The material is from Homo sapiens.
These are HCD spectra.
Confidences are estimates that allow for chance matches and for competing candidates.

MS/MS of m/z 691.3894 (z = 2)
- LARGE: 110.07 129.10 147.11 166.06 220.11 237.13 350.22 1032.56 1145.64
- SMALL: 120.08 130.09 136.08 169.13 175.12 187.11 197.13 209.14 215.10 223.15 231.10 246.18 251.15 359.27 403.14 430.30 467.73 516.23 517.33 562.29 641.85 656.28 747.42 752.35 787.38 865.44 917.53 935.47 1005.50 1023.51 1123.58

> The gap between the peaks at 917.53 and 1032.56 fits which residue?
With a residue mass of 115.03, aspartate (D) matches the gap of 115.03.

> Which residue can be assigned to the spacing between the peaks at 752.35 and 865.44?
It works out to 113.09, which fits leucine or isoleucine (L/I) (residue mass 113.08).

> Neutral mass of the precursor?
By the relation M = (m/z − 1.00728) × 2, M is 1380.764 Da.

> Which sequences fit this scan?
{"VHIDSEAISALVK": "confident"}

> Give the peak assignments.
110.07 imm. H; 129.10 y1-18; 130.09 y1-17; 147.11 y1; 209.14 a2; 223.15 int HI-28; 237.13 b2; 246.18 y2; 251.15 int HI; 350.22 b3; 359.27 y3; 403.14 int DSEA; 430.30 y4; 467.73 b9-18(2+); 517.33 y5; 641.85 y12(2+); 752.35 b7; 865.44 b8; 917.53 y9; 1005.50 b10-18; 1023.51 b10; 1032.56 y10; 1145.64 y11

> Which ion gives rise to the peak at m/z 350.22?
m/z 350.22: b3, the first 3 residues (VHI), charge 1+.

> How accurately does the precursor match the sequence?
Computed m/z 691.3879, giving +2.1 ppm error.

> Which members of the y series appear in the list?
y1, y2, y3, y4, y5, y9, y10, y11 and y12.